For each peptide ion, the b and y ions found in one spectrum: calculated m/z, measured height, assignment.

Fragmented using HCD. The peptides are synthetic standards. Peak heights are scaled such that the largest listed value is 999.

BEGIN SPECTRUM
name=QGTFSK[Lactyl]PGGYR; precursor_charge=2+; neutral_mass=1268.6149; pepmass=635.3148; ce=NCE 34
mass/charge,relative abundance,label
175.119,91,y1
186.087,76,b2
275.143,8,y5²⁺
287.135,50,b3
338.182,13,y2
375.201,20,y6²⁺
395.204,25,y3
452.225,60,y4
492.251,8,y8²⁺
521.235,9,b5
549.278,999,y5
749.394,165,y6
818.404,21,b7
836.426,419,y7
983.495,226,y8
1084.542,147,y9
1141.564,79,y10
END SPECTRUM

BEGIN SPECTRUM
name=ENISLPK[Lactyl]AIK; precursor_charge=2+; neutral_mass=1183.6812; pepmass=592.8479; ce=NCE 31
mass/charge,relative abundance,label
147.113,550,y1
244.093,464,b2
260.197,300,y2
314.705,41,y5²⁺
331.234,105,y3
357.177,69,b3
371.247,7,y6²⁺
427.735,38,b7²⁺
528.327,86,y9²⁺
531.350,43,y4
628.403,999,y5
741.487,235,y6
828.519,513,y7
854.462,23,b7
941.603,67,y8
1055.646,4,y9
END SPECTRUM

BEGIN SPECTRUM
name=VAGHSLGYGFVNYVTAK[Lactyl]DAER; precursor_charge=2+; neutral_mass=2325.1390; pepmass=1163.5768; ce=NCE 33
mass/charge,relative abundance,label
175.119,326,y1
365.193,279,b4
375.199,506,y3
452.225,520,b5
490.226,184,y4
565.309,267,b6
622.331,235,b7
690.342,149,y5
761.379,201,y6
785.394,210,b8
842.416,149,b9
862.427,379,y7
961.495,318,y8
989.484,192,b10
1050.013,168,y18²⁺
1078.524,119,y19²⁺
1088.552,81,b11
1124.558,255,y9
1238.601,583,y10
1337.670,435,y11
1365.659,100,b13
1484.738,238,y12
1541.759,999,y13
1704.823,423,y14
1761.844,926,y15
1874.928,478,y16
1961.960,486,y17
END SPECTRUM

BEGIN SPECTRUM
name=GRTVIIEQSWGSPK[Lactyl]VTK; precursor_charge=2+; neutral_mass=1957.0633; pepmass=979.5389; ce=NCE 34
mass/charge,relative abundance,label
147.113,300,y1
248.160,630,y2
347.229,383,y3
527.330,293,b5
640.414,195,b6
644.398,696,y5
769.457,320,b7
984.547,224,b9
1061.563,157,y9
1170.627,399,b10
1227.648,292,b11
1314.680,999,b12
1318.664,168,y11
1611.849,299,b14
END SPECTRUM